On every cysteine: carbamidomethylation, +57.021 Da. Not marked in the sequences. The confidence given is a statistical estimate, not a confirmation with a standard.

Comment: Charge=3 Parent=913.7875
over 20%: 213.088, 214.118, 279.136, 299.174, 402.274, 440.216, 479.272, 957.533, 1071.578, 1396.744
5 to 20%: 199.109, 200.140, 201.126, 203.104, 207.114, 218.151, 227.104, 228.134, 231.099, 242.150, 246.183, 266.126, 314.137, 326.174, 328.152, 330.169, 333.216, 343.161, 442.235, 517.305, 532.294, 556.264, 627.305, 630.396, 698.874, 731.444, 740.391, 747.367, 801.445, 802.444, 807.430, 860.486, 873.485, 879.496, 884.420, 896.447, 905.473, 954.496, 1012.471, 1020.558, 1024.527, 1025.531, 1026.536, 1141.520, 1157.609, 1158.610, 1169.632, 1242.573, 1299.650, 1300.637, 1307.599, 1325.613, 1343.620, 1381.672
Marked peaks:
200.140  y2-18
201.126  y2-17
218.151  y2
299.174  b3
314.137  int(TPD)
326.174  int(PDL)
328.152  int(PET)
330.169  int(TLD)
402.274  y4
440.216  int(PDLN)
479.272  y9^2+
517.305  y5
556.264  int(PETLD)
627.305  int(PETLDA)
630.396  y6
698.874  y13^2+
731.444  y7
740.391  y14-18^2+
747.367  b7
860.486  y8
884.420  b8
957.533  y9
1012.471  b9
1071.578  y10
1141.520  b10
1242.573  b11
1325.613  b12-18
1343.620  b12
1396.744  y13
Proposed peptide: ANIMM[+15.9949]AVHQETTPDLNPETLDALAK
Match confidence: possible
Also possible: ANIM[+15.9949]MAVHQETTPDLNPETLDALAK, possible
Positional isomers that this scan does not fully resolve.
Observed mass: 2738.341 Da

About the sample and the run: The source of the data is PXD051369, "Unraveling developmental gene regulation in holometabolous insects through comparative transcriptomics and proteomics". Species: Bombyx mori. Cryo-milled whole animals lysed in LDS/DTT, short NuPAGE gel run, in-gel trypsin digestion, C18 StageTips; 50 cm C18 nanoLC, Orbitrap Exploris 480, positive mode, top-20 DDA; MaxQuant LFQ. Experimental condition: material: whole animal; time: egg, freshly laid (white); stage: egg. Peptides were produced with trypsin as the protease. Measured on Orbitrap Exploris 480 (HCD).